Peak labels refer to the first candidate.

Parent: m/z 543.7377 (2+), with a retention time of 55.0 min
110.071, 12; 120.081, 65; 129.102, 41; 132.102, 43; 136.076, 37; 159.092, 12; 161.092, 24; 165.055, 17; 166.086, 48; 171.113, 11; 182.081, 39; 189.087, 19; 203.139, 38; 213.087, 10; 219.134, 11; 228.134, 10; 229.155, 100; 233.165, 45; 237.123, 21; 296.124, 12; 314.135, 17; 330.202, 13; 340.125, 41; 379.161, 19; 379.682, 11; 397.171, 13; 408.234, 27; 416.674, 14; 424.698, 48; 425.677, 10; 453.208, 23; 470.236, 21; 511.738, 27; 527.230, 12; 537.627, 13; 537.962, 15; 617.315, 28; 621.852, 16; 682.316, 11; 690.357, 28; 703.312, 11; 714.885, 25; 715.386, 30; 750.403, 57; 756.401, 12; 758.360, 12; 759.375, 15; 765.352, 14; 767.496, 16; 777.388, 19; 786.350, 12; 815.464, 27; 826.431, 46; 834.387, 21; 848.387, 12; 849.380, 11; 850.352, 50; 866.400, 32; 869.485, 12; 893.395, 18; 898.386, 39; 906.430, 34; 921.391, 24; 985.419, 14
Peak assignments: 120.081 F immonium; 159.092 W immonium; 161.092 a2; 166.086 y1; 189.087 b2; 237.123 y2; 416.674 b7-H2O 2+; 425.677 b7 2+; 511.738 prec-CH4SO 2+; 703.312 b6; 786.350 b7-CH4SO; 834.387 y7-CH4SO; 850.352 b7; 893.395 a8; 898.386 y7; 921.391 b8; 985.419 y8
Call: TSWRDGM[Oxidation]AF, almost certain
Modifications: oxidation on M7 | Molecular formula: C47H67N13O15S | Precursor error: +0.8 ppm | Intensity explained: 27% | Species: Homo sapiens | Observed mass: 1085.461 Da

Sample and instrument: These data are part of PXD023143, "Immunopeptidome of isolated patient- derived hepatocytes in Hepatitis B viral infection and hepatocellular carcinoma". The biological source of the sample is Homo sapiens. Experimental condition: extract: HLA-I bound peptides (immunoprecipitation). The peptides were measured without protease digestion. The instrument in this experiment was Orbitrap Fusion Lumos; ions were fragmented by HCD.